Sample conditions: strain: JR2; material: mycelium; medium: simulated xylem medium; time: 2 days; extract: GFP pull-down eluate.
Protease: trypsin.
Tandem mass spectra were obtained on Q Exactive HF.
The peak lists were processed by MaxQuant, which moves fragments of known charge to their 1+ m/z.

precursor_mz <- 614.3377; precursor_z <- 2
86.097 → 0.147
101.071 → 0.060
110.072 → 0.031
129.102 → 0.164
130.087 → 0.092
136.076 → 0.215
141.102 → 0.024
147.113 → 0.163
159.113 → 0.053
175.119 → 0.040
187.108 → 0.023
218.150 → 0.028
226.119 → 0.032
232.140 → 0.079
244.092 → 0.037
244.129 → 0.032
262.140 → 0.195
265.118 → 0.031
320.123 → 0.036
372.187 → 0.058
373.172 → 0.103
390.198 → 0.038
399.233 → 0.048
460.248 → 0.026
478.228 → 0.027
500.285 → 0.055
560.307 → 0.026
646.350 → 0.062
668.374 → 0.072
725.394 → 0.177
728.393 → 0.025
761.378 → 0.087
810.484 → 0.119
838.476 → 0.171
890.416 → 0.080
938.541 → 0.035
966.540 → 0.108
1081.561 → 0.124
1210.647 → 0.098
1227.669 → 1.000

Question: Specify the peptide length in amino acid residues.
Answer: Residues: 11.

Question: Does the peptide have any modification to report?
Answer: None.

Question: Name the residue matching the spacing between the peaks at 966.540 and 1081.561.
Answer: The residue matching the gap of 115.021 is aspartate (D), residue mass 115.027.

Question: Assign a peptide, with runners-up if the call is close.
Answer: RLETPAGLQDK (prob. 99%)

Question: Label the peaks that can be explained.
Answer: Imm-L/I at 86.097; Imm-Q at 101.071; y1-H2O at 129.102; y1-NH3 at 130.087; y1 at 147.113; int PAG at 226.119; int QD at 244.092; y2-H2O at 244.129; y2 at 262.140; y3-H2O at 372.187; y3-NH3 at 373.172; y3 at 390.198; b3 at 399.233; b4 at 500.285; y5 at 560.307; b6 at 668.374; b7 at 725.394; y7 at 728.393; a8 at 810.484; b8 at 838.476; a9 at 938.541; b9 at 966.540; b10 at 1081.561; p at 1227.669

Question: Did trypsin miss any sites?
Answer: missed=1; after R1.